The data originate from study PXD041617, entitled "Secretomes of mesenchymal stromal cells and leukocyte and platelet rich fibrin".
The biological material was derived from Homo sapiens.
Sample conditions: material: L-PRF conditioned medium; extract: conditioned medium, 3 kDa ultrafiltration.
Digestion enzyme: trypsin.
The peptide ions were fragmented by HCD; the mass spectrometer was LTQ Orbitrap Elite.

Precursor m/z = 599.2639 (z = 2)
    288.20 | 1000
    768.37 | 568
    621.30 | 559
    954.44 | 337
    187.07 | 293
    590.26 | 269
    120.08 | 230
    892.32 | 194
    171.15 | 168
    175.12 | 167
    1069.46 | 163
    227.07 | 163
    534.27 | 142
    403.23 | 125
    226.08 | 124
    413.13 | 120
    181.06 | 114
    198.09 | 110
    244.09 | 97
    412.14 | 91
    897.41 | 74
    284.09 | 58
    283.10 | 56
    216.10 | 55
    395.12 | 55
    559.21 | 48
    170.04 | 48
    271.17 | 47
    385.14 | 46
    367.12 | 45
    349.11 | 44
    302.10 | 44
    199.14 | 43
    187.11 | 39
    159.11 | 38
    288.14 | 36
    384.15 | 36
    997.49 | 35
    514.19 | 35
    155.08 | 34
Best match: QDGEFSMDLR, probability 0.99
PTMs: none | Precursor error: +0.0 ppm | Explained intensity: 84% | Backbone bonds with an ion: 9 of 9 | Termini: one end was not made by the enzyme | Residues the ladder does not order: none
Peak labels:
120.08,immonium F
175.12,y1
187.07,int GE
216.10,a2
226.08,b2-H2O
227.07,b2-NH3
244.09,b2
271.17,y2-NH3
283.10,b3-H2O
284.09,b3-NH3
288.20,y2
302.10,int DGE
403.23,y3
412.14,b4-H2O
413.13,b4-NH3
534.27,y4
590.26,prec-H2O++
621.30,y5
768.37,y6
892.32,b8-H2O
897.41,y7
954.44,y8
1069.46,y9